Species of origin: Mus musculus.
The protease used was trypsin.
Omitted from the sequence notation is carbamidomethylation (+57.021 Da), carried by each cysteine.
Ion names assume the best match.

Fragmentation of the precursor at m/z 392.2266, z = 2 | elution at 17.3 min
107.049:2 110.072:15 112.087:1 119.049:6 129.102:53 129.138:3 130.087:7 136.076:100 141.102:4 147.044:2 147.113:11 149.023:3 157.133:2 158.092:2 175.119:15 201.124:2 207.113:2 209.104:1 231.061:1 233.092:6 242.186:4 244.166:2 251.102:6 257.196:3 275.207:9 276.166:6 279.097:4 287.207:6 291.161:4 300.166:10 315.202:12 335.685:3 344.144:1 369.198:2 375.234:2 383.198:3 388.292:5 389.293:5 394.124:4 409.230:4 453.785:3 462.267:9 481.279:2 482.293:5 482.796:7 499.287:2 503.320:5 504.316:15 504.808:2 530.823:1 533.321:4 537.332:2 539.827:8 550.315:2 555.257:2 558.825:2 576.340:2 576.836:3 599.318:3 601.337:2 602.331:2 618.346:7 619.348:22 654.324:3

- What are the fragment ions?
  y(1): 175.119
y(2): 276.166
y(3): 375.234
y(4): 462.267
y(5)^2+: 300.166
y(6)^2+: 335.685
y(1)-17: 158.092
y(5)-18^2+: 291.161
a(2): 157.133
Imm-H: 110.072
Imm-R-17: 112.087

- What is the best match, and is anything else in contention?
  * LAHSVTR (very strong, 99%)

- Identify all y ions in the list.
  y1, y2, y3, y4, y5 and y6.

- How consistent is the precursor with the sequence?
  Theoretical m/z 392.2272; mass error -1.6 ppm.